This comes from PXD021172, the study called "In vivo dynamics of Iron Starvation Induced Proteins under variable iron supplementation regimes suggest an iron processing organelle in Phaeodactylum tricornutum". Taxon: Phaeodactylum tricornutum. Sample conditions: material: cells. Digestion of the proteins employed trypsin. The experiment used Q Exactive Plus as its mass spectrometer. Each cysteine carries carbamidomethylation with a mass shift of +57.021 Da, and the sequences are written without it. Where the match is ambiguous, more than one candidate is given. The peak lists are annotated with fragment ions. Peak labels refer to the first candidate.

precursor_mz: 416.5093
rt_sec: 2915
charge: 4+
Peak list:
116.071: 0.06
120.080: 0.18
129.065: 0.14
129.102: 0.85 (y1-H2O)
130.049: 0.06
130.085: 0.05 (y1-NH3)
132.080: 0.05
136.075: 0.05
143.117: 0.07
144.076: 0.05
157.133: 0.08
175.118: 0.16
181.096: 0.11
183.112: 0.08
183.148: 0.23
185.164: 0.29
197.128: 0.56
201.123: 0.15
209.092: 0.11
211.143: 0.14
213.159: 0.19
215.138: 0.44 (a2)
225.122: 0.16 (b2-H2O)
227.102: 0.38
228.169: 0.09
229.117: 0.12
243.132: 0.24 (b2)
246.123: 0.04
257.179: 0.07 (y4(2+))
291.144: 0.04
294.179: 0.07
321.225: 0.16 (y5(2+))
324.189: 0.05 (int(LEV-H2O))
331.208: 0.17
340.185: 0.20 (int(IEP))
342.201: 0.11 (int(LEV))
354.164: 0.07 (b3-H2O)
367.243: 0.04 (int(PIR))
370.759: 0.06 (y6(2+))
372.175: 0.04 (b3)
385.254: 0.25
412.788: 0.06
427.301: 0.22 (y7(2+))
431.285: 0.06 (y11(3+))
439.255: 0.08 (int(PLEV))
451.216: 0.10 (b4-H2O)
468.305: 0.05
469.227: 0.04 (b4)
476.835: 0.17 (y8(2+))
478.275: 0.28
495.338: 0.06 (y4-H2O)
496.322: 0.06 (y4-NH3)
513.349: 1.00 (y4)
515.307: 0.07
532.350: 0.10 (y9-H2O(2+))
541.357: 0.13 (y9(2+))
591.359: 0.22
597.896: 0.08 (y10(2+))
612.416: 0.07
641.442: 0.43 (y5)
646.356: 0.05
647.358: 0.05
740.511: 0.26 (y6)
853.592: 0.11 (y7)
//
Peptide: EIEPLEVLVKPIRK (0.99)
PTMs: none
Molecular formula: C77H135N19O21
Mass error: +0.1 ppm
Taxon: Phaeodactylum tricornutum
Measured neutral mass: 1662.008 Da
Order taken from the database: E1-I2, P11-K14